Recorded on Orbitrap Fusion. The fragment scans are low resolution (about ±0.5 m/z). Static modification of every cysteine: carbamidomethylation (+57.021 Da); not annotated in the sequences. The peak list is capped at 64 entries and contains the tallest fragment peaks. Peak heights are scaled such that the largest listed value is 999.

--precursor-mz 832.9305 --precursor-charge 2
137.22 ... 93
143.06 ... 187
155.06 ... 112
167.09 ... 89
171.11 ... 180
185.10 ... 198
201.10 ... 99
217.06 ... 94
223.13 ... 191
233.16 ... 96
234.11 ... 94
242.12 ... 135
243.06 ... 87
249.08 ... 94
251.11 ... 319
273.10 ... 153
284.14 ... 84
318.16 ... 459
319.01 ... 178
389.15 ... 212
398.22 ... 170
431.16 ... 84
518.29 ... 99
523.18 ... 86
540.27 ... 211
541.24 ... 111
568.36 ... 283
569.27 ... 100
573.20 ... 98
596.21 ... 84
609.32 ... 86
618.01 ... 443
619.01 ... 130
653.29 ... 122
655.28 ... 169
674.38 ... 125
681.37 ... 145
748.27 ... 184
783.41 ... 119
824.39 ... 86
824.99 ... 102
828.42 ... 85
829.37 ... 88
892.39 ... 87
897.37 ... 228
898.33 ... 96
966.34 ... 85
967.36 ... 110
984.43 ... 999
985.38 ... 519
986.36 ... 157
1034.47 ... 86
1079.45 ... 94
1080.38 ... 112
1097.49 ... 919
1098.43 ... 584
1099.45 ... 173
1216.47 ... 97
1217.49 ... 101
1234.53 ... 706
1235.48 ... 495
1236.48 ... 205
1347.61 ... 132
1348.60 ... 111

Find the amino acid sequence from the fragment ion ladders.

Precursor record: m/z 832.9305 | charge 2+ | neutral mass 1663.846 Da.

The y series is read from the C-terminus and starts from water plus a proton (19.018):
y? 185.10: +166.08 = a stretch of undetermined residues
y? 242.12: +57.02 = G
y? 389.15: +147.03 = F
y? 518.29: +129.14 = E
y? 655.28: +136.99 = H
y? 783.41: +128.13 = K/Q
y? 897.37: +113.96 = N
y? 984.43: +87.06 = S
y? 1097.49: +113.06 = L/I
y? 1234.53: +137.04 = H
y? 1347.61: +113.08 = L/I
What remains between the final y ion and the whole peptide (MH+)? 317.24 = a gap that fits M + W (order open)

Series: b; read from: N-terminus; start: a proton (1.007):
b2 171.11: +170.10 = a gap that fits A + V, or G + L/I (order open)
b3 318.16: +147.05 = F
b4 431.16: +113.00 = L/I
b5 568.36: +137.20 = H
b6 681.37: +113.01 = L/I

Putting the steps together: [gap 170.10]FLHLSN(K/Q)HEFG[gap 166.08]. This is not a full sequence. L = Leu or Ile.

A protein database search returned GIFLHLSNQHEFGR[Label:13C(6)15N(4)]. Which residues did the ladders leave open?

GI accounts for the 170.10 gap (calc. 170.106).
R[Label:13C(6)15N(4)] accounts for the 166.08 gap (calc. 166.109).
Total: 1663.846 Da calculated, 1663.846 Da from the precursor.

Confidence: 0.99
Explained peaks: 185.10 y1+, 242.12 y2+, 389.15 y3+, 518.29 y4+, 655.28 y5+, 783.41 y6+, 897.37 y7+, 984.43 y8+, 1097.49 y9+, 1234.53 y10+, 618.01 y10++, 1347.61 y11+, 674.38 y11++, 171.11 b2+, 318.16 b3+, 431.16 b4+, 568.36 b5+, 681.37 b6+, 167.09 y1-H2O+, 967.36 y8-NH3+, 1079.45 y9-H2O+, 1217.49 y10-NH3+, 143.06 a2+, 540.27 a5+, 653.29 a6+, 569.27 b5+ isotope, 898.33 y7+ isotope, 985.38 y8+ isotope, 1098.43 y9+ isotope, 1235.48 y10+ isotope, 1348.60 y11+ isotope